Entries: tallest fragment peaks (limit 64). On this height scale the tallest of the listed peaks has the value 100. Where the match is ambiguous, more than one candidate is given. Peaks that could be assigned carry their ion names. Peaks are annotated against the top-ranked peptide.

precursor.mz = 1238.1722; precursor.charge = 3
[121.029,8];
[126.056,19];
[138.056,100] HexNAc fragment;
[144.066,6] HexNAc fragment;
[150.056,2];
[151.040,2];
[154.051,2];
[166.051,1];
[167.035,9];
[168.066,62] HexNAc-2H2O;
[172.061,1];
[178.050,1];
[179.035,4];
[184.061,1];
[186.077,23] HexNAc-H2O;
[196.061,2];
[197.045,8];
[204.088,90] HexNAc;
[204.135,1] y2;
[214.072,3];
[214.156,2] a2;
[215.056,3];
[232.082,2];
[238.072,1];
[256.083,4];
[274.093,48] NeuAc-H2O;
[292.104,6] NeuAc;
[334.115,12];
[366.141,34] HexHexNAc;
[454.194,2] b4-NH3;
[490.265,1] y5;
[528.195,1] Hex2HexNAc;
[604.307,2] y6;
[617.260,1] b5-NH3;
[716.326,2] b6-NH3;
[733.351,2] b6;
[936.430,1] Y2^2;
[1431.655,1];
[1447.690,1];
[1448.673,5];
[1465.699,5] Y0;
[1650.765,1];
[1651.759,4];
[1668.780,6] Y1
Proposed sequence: QINDYVEN(HexNAc5Hex4NeuAc2)GTQGK isolated at M+1 (very likely)
Modifications: an N-glycan of composition HexNAc5Hex4NeuAc2 on N8
Elemental formula: C147H235N25O85
Intensity explained: 80%
Measured neutral mass: 3711.495 Da (M+1 peak)
Order not fixed by the main ion series: Q1-V6, G9-Q11, G12-K13

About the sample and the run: In terms of species, the sample is from Equus caballus. Recorded for this sample: material: synovial fluid; extract: native (no depletion). Proteins were cut into peptides with trypsin. The instrument in this experiment was Q Exactive.